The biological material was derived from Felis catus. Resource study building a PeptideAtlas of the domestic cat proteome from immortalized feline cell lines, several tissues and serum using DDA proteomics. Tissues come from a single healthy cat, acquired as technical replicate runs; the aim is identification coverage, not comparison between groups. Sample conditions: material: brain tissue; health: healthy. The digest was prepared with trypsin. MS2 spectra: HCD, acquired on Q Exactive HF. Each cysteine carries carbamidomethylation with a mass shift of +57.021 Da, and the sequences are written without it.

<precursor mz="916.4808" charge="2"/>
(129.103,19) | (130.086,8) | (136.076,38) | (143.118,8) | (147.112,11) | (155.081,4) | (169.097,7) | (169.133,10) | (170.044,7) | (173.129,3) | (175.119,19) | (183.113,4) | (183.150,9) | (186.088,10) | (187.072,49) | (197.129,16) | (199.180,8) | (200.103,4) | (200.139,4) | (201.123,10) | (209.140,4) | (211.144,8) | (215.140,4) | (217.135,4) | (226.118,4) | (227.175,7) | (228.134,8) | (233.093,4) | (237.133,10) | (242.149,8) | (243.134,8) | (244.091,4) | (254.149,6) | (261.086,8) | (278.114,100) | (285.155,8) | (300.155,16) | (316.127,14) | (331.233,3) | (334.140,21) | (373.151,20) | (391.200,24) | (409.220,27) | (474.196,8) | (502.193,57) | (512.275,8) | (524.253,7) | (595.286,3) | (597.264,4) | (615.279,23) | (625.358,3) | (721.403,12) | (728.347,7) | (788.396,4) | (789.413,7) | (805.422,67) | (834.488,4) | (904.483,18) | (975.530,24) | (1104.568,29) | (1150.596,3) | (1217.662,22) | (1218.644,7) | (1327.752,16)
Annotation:
  175.119 y1
  409.220 y3
  524.253 y4
  595.286 y5
  805.422 y7
  904.483 y8
  975.530 y9
  1104.568 y10
  1217.662 y11
  316.127 b3
  373.151 b4
  502.193 b5
  615.279 b6
  788.396 y7-NH3
  597.264 b6-H2O
  474.196 a5
  300.155 internal GEL
  334.140 internal FGE
Best hit: (-17.03)-QGFGELLEAVPLADSFR
Confidence: confident
Formula: C84H126N20O26
Monoisotopic mass: 1830.9152 Da
Cleavages seen: 12 of 16
Protein match: DNA-(apurinic or apyrimidinic site) endonuclease (APEX1, A0ABI7XEN7)
Species: Felis catus
Measured neutral mass: 1830.947 Da